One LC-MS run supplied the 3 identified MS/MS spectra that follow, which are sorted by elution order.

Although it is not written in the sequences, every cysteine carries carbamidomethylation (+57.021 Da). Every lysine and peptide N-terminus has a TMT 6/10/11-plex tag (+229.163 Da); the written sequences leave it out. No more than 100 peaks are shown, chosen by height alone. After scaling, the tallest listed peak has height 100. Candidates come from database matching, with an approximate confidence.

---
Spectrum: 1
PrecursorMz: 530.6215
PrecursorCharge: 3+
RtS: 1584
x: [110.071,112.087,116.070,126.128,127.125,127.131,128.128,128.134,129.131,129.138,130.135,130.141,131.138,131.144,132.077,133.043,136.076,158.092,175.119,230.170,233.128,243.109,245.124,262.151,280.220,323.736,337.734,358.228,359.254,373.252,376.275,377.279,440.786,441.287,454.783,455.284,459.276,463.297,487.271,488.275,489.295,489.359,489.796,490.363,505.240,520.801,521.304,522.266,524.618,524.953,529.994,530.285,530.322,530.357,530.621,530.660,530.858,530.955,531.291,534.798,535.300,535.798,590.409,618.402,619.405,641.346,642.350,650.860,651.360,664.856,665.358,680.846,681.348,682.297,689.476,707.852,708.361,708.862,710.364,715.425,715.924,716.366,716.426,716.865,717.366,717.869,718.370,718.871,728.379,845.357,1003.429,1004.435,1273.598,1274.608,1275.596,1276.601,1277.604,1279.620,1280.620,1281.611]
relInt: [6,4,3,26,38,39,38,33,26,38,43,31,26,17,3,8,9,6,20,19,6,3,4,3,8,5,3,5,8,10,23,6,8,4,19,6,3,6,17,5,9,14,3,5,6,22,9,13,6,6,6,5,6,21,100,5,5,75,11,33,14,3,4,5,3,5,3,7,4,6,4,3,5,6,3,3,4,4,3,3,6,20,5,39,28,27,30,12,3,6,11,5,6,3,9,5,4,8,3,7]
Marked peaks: 175.119 = y1 +R, 262.151 = y2 +S, 522.266 = y4 +PY, 682.297 = y5 +C, 845.357 = y6 +Y, 1003.429 = y8 +SA, 337.734 = b2++ +KS, 373.252 = b3++ +A, 454.783 = b4++ +Y, 534.798 = b5++ +C, 664.856 = b7++ +PY, 158.092 = y1-NH3, 245.124 = y2-NH3, 505.240 = y4-NH3, 524.618 = prec-H2O+++, 530.621 = prec+++, 112.087 = immonium R-NH3, 133.043 = immonium C(cam), 136.076 = immonium Y, 230.170 = cleaved tag, 126.128 = reporter, 127.125 = reporter, 127.131 = reporter, 128.128 = reporter, 128.134 = reporter, 129.131 = reporter, 129.138 = reporter, 130.135 = reporter, 130.141 = reporter, 131.138 = reporter, 131.144 = reporter, 455.284 = b4++ 13C, 524.953 = prec-H2O+++ 13C, 530.955 = prec+++ 13C, 531.291 = prec+++ 13C2, 535.300 = b5++ 13C, 535.798 = b5++ 13C2, 665.358 = b7++ 13C, 1004.435 = y8 13C
Sequence: KSAYCPYSR
P(correct): 99%
Chemical formula: C65[13C]8H114N16[15N]2O19S
Monoisotopic mass: 1588.8437 Da
Precursor error: -0.7 ppm
Share of listed intensity explained: 60%
Bonds covered: 7 of 8
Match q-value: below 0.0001

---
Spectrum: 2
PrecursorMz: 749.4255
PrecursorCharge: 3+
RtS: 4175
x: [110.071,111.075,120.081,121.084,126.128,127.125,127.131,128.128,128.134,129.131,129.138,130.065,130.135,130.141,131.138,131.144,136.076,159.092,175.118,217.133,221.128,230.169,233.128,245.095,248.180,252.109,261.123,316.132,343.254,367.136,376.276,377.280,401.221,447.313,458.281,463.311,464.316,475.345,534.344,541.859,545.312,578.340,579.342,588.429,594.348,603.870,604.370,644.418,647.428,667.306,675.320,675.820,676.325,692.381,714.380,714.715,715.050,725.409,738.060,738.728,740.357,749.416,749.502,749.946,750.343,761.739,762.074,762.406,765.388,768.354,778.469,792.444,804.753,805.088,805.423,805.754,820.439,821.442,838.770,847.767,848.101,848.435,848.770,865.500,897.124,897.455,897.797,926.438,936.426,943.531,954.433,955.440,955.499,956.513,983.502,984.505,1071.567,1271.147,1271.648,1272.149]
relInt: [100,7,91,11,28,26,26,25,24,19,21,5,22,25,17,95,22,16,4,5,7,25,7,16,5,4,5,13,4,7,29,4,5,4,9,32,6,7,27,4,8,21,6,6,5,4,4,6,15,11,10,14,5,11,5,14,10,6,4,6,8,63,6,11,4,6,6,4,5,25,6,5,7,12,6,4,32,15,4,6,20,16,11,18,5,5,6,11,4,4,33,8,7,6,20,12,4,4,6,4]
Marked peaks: 376.276 = y1 +K, 475.345 = y2 +V, 588.429 = y3 +L, 343.254 = b1 +L, 644.418 = b4 +STL, 943.531 = b7 +PSD, 110.071 = immonium H, 120.081 = immonium F, 230.169 = cleaved tag, 126.128 = reporter, 127.125 = reporter, 127.131 = reporter, 128.128 = reporter, 128.134 = reporter, 129.131 = reporter, 129.138 = reporter, 130.135 = reporter, 130.141 = reporter, 131.138 = reporter, 131.144 = reporter, 111.075 = immonium H 13C, 121.084 = immonium F 13C, 377.280 = y1 13C
Sequence: LSTLPSDFCGLTHLVK
P(correct): 99%
Chemical formula: C96[13C]8H170N22[15N]2O28S
Monoisotopic mass: 2245.2546 Da
Precursor error: +0.0 ppm
Share of listed intensity explained: 44%
Bonds covered: 6 of 15
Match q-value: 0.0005

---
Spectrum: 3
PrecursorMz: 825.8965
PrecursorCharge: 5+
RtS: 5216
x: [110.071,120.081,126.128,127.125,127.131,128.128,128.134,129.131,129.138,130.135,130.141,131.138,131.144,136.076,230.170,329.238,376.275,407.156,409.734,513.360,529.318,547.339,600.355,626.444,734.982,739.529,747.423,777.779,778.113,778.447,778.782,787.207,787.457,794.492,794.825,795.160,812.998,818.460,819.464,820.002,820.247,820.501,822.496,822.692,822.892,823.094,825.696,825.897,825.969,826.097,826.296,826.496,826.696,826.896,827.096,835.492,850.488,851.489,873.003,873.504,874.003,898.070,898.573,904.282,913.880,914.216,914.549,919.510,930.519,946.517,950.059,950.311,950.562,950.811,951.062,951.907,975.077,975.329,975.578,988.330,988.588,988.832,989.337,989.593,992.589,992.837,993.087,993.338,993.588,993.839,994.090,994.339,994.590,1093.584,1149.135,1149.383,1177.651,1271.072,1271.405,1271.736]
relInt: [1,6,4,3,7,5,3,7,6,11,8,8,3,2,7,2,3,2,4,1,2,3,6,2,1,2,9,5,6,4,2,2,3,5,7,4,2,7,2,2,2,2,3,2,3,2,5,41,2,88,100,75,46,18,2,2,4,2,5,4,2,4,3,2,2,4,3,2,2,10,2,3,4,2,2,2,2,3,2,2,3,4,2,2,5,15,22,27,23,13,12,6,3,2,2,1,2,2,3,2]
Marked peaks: 376.275 = y1 +K, 850.488 = y5, 873.003 = y13++, 777.779 = y16+++ +KND, 329.238 = b1 +V, 513.360 = b3 +AL, 626.444 = b4 +L, 739.529 = b5 +L, 898.070 = b12++, 794.492 = b15+++ +KND, 913.880 = b18+++ +MVQ, 822.496 = prec-NH3^5, 825.897 = prec^5, 120.081 = immonium F, 230.170 = cleaved tag, 126.128 = reporter, 127.125 = reporter, 127.131 = reporter, 128.128 = reporter, 128.134 = reporter, 129.131 = reporter, 129.138 = reporter, 130.135 = reporter, 130.141 = reporter, 131.138 = reporter, 131.144 = reporter, 778.113 = y16+++ 13C, 778.447 = y16+++ 13C2, 778.782 = y16+++ 13C3, 794.825 = b15+++ 13C, 795.160 = b15+++ 13C2, 822.692 = prec-NH3^5 13C, 822.892 = prec-NH3^5 13C2, 823.094 = prec-NH3^5 13C3, 826.097 = prec^5 13C, 826.296 = prec^5 13C2, 826.496 = prec^5 13C3, 851.489 = y5 13C, 873.504 = y13++ 13C, 874.003 = y13++ 13C2, 898.573 = b12++ 13C, 914.216 = b18+++ 13C, 914.549 = b18+++ 13C2
Sequence: VALLLLEKEVLDKNDMVQLLGPRPFTEK
P(correct): 99%
Chemical formula: C178[13C]16H326N40[15N]4O50S
Monoisotopic mass: 4124.4458 Da
Precursor error: +0.1 ppm
Share of listed intensity explained: 59%
Bonds covered: 9 of 27
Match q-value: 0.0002

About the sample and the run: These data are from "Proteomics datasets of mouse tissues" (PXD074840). The sample analysed here came from Mus musculus. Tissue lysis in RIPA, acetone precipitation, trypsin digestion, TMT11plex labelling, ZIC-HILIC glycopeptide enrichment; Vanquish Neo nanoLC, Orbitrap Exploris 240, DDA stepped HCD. The sample: strain: C57BL/6N; sex: male and female mixed in TMT set. The sample was digested using trypsin. The fragmentation method was HCD, and the measurements were made on Orbitrap Exploris 240.